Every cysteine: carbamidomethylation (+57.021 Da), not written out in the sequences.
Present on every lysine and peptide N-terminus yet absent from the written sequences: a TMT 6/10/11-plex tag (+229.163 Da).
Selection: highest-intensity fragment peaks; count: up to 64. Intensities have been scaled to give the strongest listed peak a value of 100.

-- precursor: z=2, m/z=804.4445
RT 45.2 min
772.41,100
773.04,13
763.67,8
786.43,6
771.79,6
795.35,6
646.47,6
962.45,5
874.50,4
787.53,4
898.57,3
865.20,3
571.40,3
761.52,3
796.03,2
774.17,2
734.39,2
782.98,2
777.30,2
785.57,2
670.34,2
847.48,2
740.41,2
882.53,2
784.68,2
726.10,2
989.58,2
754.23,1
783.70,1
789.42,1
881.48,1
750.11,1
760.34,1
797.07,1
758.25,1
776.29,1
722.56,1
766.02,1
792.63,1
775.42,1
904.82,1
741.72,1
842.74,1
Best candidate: LM[Oxidation]EDLDRNK
Reliability: 90%
Could also be: none
PTMs: oxidation on M2
Bond coverage: 3 of 8
Interpreted peaks: 646.47 y3, 761.52 y4, 874.50 y5, 734.39 b4, 962.45 b6

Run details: Material from Homo sapiens was analysed. Experimental condition: fraction: 17. Proteolytic enzyme: trypsin. How were the spectra acquired? On Orbitrap Fusion Lumos, using CID. Fragment masses are of low resolution, good to about 0.5 m/z.